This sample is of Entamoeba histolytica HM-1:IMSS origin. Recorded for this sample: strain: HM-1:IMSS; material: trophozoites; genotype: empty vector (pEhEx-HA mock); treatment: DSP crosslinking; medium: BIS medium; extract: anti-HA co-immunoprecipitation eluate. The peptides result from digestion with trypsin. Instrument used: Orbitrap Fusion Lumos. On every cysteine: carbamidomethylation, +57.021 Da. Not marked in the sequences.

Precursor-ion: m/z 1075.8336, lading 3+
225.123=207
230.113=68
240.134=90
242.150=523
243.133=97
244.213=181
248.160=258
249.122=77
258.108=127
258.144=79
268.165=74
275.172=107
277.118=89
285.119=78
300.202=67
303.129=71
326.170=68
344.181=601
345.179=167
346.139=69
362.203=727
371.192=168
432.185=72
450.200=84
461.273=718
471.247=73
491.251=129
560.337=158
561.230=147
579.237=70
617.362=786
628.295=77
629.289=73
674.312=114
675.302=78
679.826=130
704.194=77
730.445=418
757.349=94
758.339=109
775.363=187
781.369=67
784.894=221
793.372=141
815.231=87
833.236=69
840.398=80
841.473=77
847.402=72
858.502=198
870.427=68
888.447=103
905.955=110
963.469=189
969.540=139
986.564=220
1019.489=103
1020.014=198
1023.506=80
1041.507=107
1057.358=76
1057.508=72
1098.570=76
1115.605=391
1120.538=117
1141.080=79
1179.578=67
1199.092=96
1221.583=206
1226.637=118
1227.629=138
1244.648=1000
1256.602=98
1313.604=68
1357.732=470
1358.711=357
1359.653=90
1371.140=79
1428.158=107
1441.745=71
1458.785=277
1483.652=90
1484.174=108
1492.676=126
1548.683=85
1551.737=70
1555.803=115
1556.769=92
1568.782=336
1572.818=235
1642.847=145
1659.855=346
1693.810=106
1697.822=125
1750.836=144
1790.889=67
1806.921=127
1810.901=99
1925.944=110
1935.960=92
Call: IQENDDDDEIIDIEPIHTTTTQNNWQK - high
Calculated monoisotopic mass: 3224.4746 Da
Share of listed intensity explained: 23%
Bonds covered: 15 of 26
From protein: Uncharacterized protein (EHI_170120, C4M1D4)
Residues: 25-51
Peak annotations: 275.172 y2 | 1019.489 y8 | 1120.538 y9 | 1221.583 y10 | 679.826 y11++ | 1568.782 y13 | 784.894 y13++ | 1697.822 y14 | 1810.901 y15 | 905.955 y15++ | 1925.944 y16 | 963.469 y16++ | 1020.014 y17++ | 1141.080 y19++ | 1313.604 y22++ | 1371.140 y23++ | 1428.158 y24++ | 1492.676 y25++ | 242.150 b2 | 371.192 b3 | 258.144 y2-NH3 | 1484.174 y25-NH3++ | 225.123 b2-NH3 | 1057.358 b9-NH3 | 471.247 int(DEII)
Probable second peptide in the scan: TIEFSNTIEEQQLGVVNTK (2+, m/z 1075.55): 248.160 y2 | 344.181 b3 | 362.203 y3 | 461.273 y4 | 491.251 b4 | 560.337 y5 | 617.362 y6 | 730.445 y7 | 793.372 b7 | 858.502 y8 | 986.564 y9 | 1115.605 y10 | 1244.648 y11 | 1357.732 y12 | 1458.785 y13 | 1572.818 y14 | 1659.855 y15 | 1806.921 y16 | 1935.960 y17